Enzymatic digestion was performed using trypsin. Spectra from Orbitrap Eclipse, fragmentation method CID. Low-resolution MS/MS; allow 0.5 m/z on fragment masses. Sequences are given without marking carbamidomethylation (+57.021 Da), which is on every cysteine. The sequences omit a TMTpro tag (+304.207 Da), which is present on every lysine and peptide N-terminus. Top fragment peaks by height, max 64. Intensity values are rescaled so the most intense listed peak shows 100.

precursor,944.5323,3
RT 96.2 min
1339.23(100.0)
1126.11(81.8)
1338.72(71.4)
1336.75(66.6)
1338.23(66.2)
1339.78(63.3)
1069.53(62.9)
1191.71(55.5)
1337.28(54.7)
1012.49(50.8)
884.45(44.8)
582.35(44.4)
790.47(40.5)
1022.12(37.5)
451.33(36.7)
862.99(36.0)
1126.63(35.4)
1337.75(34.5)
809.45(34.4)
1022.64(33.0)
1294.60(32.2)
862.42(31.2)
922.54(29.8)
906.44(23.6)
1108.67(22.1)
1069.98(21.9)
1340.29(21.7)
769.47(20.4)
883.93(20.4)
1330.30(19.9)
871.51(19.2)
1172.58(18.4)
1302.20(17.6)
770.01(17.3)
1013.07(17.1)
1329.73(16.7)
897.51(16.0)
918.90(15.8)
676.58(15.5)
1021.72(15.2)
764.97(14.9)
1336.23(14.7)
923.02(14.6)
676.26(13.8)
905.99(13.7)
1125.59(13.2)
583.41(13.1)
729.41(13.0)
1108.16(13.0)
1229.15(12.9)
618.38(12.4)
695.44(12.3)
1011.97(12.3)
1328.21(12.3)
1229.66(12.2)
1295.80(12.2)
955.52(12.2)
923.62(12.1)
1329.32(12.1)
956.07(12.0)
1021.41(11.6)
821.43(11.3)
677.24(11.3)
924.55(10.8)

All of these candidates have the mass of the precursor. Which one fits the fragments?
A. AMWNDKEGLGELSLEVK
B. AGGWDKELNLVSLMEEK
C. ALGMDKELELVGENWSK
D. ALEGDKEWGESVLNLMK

Option: D; peptide: ALEGDKEWGESVLNLMK.

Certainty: 99%
Labelled peaks:
- y1, 451.33
- y2, 582.35
- y2 iso1, 583.41
- b3, 618.38
- b7²⁺, 676.58
- y3, 695.44
- b8²⁺, 769.47
- b5, 790.47
- y4, 809.45
- b10²⁺, 862.42
- b11²⁺, 906.44
- y5, 922.54
- b12²⁺, 955.52
- b13²⁺, 1011.97
- y6 or y12²⁺, 1021.72
- b14²⁺, 1069.53
- y7, 1108.67
- b15²⁺, 1126.11
- y15²⁺, 1172.58
- y16²⁺, 1229.15
- y9, 1294.60